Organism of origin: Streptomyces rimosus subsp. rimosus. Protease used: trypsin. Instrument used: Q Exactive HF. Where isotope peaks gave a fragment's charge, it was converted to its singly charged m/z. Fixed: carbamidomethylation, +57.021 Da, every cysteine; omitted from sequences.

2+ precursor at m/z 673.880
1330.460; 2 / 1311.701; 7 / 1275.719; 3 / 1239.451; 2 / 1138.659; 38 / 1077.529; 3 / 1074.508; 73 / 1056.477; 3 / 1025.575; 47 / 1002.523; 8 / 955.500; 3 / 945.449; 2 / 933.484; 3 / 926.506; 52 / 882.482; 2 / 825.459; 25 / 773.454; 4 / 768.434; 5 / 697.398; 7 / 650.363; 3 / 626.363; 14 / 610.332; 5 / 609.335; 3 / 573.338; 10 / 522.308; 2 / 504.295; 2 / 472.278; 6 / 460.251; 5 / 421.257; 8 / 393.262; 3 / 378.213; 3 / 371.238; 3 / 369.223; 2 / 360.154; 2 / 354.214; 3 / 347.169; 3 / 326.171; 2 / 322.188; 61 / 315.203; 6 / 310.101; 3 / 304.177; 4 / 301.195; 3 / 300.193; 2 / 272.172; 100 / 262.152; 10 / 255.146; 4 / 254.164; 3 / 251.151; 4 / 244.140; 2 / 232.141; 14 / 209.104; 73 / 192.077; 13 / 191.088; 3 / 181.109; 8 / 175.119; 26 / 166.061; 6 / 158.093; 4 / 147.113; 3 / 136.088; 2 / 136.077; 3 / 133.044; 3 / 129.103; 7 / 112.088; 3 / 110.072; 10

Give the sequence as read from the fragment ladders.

The uncharged mass of the precursor at m/z 673.880 (2+) is 1345.745 Da.

y ladder, read from the C-terminal end, beginning with water plus a proton (19.018):
y1 175.119: +156.101 = R
y3 371.238: +196.119 = a gap, perhaps P + V
y? 626.363: +255.125 = a gap of unknown composition
y? 697.398: +71.035 = A
y? 768.434: +71.036 = A
y? 825.459: +57.025 = G
y? 926.506: +101.047 = T
y? 1025.575: +99.069 = V
y? 1138.659: +113.084 = L/I
y? 1275.719: +137.060 = H
Gap between the last y ion and the whole peptide (MH+): 71.03 = A

Take a proton (1.007) as the start and read the b series from the N-terminus:
b2 209.104: +208.097 = a gap, perhaps A + H
b3 322.188: +113.084 = L/I
b4 421.257: +99.069 = V
b5 522.308: +101.051 = T
b? 650.363: +128.055 = a gap, perhaps Q, or A + G

Combined: AHLVTGAA[gap 255.125][gap 196.119]R. These steps give only the mass of each gap. Leu and Ile weigh the same, so both are written L.

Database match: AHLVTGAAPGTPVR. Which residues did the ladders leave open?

PGT weighs 255.122, for the gap of 255.125.
PV weighs 196.121, for the gap of 196.119.
Calculated mass 1345.747 Da; observed 1345.745 Da.

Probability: 90%
Could also be: AHLVTGAAPGTVPR [5%]
Labelled peaks, assuming the first:
110.072 imm H
112.088 imm R-NH3
158.093 y1-NH3
175.119 y1
181.109 a2
209.104 b2
251.151 internal HL
304.177 b3-H2O
322.188 b3
354.214 y3-NH3
371.238 y3
393.262 a4
421.257 b4
504.295 b5-H2O
522.308 b5
609.335 y6-NH3
626.363 y6
650.363 b7
697.398 y7
768.434 y8
825.459 y9
926.506 y10
1025.575 y11
1138.659 y12
1275.719 y13